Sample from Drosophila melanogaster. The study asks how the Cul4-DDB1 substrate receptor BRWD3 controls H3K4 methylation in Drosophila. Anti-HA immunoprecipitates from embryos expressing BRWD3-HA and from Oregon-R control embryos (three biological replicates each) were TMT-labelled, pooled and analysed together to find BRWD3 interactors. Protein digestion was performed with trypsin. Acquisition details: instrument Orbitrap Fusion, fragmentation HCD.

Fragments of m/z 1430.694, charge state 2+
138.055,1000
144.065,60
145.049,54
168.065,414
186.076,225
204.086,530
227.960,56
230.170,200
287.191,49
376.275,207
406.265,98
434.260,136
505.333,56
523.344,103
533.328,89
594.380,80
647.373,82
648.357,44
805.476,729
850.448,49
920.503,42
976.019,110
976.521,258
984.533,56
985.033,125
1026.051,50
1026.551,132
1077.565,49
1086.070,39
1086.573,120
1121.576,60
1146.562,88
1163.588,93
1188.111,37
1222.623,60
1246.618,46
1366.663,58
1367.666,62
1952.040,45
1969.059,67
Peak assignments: y(1) +K(tmt) at 376.28, y(2) +F at 523.34, y(3) +A at 594.38, y(5) +PN at 805.48, y(6) +D at 920.50, y(8) +SN at 1121.58, y(9) +T at 1222.62, b(1) +(tmt)-G at 287.19, b(2) +F at 434.26, b(3) +V at 533.33, b(4) +N at 647.37, b(9) at 1163.59, b(9)-NH3 at 1146.56, a(2) at 406.27, a(3) at 505.33, oxonium HexNAc fragment at 138.06, oxonium HexNAc fragment at 144.07, oxonium HexNAc-2H2O at 168.07, oxonium HexNAc-H2O at 186.08, oxonium HexNAc at 204.09, Y0++ at 984.53, Y1++ at 1086.07, whole tag at 230.17, Y0++ isotope at 985.03
Interpretation: (tmt)-GFVN(HexNAc2Hex3)VTSNDPNAFK(tmt) - fairly confident
Matched intensity: 79% | Bonds covered: 11 of 13 | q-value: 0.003 | From protein: 26-29kD-proteinase (CtsK1, Q9V3U6) | Position in protein: 442-455 | Taxon: Drosophila melanogaster | Order not fixed by the main ion series: S7-N8, P10-N11